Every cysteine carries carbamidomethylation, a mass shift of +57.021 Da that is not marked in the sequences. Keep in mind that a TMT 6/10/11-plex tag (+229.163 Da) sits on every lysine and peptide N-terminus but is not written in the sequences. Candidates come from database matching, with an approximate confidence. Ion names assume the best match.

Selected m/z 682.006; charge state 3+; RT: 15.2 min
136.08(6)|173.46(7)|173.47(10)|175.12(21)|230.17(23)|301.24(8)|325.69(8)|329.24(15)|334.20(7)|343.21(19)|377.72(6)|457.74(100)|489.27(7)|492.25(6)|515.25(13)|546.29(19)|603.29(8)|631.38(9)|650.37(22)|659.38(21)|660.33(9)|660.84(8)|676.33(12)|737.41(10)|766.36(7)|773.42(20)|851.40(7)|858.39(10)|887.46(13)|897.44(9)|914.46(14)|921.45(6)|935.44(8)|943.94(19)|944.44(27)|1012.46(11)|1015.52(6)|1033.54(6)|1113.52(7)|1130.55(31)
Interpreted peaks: 175.12 is y1 | 343.21 is y3 | 334.20 is y6^2 | 377.72 is y7^2 | 914.46 is y8 | 457.74 is y8^2 | 515.25 is y9^2 | 858.39 is y15^2 | 329.24 is b1 | 489.27 is b2 | 546.29 is b3 | 659.38 is b4 | 773.42 is b5 | 887.46 is b6 | 1015.52 is b7 | 1130.55 is b8 | 851.40 is b13^2 | 650.37 is y6-NH3 | 325.69 is y6-NH3^2 | 737.41 is y7-NH3 | 897.44 is y8-NH3 | 1012.46 is y9-NH3 | 1113.52 is b8-NH3 | 301.24 is a1 | 631.38 is a4 | 676.33 is p-NH3^3 | 230.17 is tag ion
Proposed peptide: VCGLNNQN[+0.9840]CSPARPAR
Certainty: confident
Chemical formula: C79[13C]4H139N28[15N]O27S2 | Theoretical neutral mass: 2042.9941 Da | Intensity explained: 78% | Backbone bonds with an ion: 12 of 15 | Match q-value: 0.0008 | Protein match: Uncharacterized protein (CTHT_0015110, G0S1W9) | Residues: 64-79 | Taxon: Chaetomium thermophilum | Residues whose order the peaks leave open: P11-R13, P14-A15

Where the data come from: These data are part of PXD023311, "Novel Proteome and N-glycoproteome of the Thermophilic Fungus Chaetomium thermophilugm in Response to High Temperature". The sample is from Thermochaetoides thermophila. Proteolysis: trypsin. The peptide ions were fragmented by HCD; the mass spectrometer was Q Exactive Plus.